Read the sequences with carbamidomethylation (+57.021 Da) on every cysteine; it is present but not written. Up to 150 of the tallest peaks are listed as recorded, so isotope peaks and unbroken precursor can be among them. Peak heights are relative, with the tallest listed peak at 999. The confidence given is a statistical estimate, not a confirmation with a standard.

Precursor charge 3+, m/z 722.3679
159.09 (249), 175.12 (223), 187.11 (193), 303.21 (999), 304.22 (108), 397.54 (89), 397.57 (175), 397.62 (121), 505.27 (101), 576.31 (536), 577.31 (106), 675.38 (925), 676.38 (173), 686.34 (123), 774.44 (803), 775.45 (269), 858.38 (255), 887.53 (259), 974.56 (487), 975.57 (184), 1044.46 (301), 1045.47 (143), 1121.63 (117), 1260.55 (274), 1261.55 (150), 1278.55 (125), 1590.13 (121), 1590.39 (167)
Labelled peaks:
- W immonium, 159.09
- y1, 175.12
- a2, 187.11
- y2, 303.21
- y2 M+1, 304.22
- y4, 505.27
- y5, 576.31
- y5 M+1, 577.31
- y6, 675.38
- y6 M+1, 676.38
- b6, 686.34
- y7, 774.44
- y7 M+1, 775.45
- b8, 858.38
- y8, 887.53
- y9, 974.56
- y9 M+1, 975.57
- b9, 1044.46
- b9 M+1, 1045.47
- y10, 1121.63
- b11-H2O, 1260.55
- b11-H2O M+1, 1261.55
- b11, 1278.55
Potential peptides:
1. DVDKLN(+0.98)GDWFSIVVASDKR (0.95)
Calculated monoisotopic mass: 2164.0800 Da | Share of listed intensity explained: 91% | Cleavages seen: 11 of 18 | Measured neutral mass: 2164.082 Da

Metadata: Species sampled: Rattus norvegicus. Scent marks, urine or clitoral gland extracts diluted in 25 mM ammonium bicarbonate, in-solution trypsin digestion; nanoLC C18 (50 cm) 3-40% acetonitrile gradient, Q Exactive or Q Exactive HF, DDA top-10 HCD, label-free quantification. Conditions of this sample: method: nanoLC-MS/MS, data-dependent acquisition, label-free. The peptides come from proteins digested with trypsin.